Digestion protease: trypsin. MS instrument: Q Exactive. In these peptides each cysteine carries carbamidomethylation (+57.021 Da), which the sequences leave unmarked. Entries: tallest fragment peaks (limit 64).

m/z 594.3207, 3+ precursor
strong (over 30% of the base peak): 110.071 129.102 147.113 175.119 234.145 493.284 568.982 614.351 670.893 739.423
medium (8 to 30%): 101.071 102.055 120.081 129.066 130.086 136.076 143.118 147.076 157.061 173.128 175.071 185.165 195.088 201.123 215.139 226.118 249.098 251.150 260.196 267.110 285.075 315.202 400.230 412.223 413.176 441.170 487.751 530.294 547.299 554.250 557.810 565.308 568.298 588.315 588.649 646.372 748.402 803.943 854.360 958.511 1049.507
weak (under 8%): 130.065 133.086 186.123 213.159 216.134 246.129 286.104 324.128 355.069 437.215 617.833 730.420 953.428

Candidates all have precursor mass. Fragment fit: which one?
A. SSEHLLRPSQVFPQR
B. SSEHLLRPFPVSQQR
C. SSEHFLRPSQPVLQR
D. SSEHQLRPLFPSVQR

(A)

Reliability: 99%
Ion assignments: 175.12 [y1 +R], 400.23 [y3 +PQ], 547.30 [y4 +F], 646.37 [y5 +V], 958.51 [y8 +PSQ], 557.81 [y9++ +R], 614.35 [y10++ +L], 670.89 [y11++ +L], 739.42 [y12++ +H], 493.28 [y12+++], 803.94 [y13++ +E], 565.31 [y14+++ +S], 175.07 [b2 +SS], 441.17 [b4 +EH], 412.22 [b7++ +LLR], 568.30 [b10++ +PSQ], 617.83 [b11++ +V], 730.42 [y12-H2O++], 157.06 [b2-H2O], 286.10 [b3-H2O], 147.08 [a2], 413.18 [a4], 588.32 [p-H2O+++], 588.65 [p-NH3+++], 226.12 [internal PQ], 249.10 [internal EH-H2O], 251.15 [internal HL], 267.11 [internal EH], 101.07 [imm Q], 102.06 [imm E], 110.07 [imm H], 120.08 [imm F]